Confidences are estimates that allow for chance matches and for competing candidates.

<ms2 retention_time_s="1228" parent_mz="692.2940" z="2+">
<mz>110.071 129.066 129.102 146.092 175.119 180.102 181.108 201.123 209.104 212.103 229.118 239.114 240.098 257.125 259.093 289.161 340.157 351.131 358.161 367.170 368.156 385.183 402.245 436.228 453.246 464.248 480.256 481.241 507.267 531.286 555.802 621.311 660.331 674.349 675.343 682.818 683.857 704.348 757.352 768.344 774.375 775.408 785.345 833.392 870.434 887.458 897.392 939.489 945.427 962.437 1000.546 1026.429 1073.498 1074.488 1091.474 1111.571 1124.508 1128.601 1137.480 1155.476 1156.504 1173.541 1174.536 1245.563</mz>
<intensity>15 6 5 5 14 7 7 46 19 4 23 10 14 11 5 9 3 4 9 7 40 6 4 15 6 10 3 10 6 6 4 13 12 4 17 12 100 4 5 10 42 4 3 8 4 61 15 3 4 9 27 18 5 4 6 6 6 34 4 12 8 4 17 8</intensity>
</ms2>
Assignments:
- a2, 201.123
- b2, 229.118
- y8, 1026.429
- y7, 897.392
- y3, 436.228
- y1, 175.119
- y5, 621.311
- y9, 1155.476
- y6, 768.344
- y2, 289.161
- y8-CH4SO, 962.437
- b3, 358.161
- y7-CH4SO, 833.392
- y4, 507.267
- y9-CH4SO, 1091.474
- y6-CH4SO, 704.348
Match: DLEEEM[Oxidation]NAFNR
Estimated probability: 99%
Could also be: none
PTMs: oxidation on M6
Formula: C56H86N16O23S
Mass error: -2.7 ppm
Share of listed intensity explained: 26%
Bond coverage: 9 of 10
Residues the ladder does not order: D1-L2
Likely co-fragmented peptide: QQQILNEENLR, 2+, precursor 692.86. Ions: b2 257.125, b3 385.183, y3 402.245, y4 531.286, y5 660.331, y6 774.375, y7 887.458, y8 1000.546, y9 1128.601

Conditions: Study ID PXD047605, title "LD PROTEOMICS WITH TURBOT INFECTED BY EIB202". organism=Scophthalmus maximus. Sample conditions: material: liver lipid droplets; time: 48 hours post-injection; treatment: PBS injection (control). The peptides come from proteins digested with trypsin. The measurements used Q Exactive HF as the mass spectrometer and HCD for fragmentation.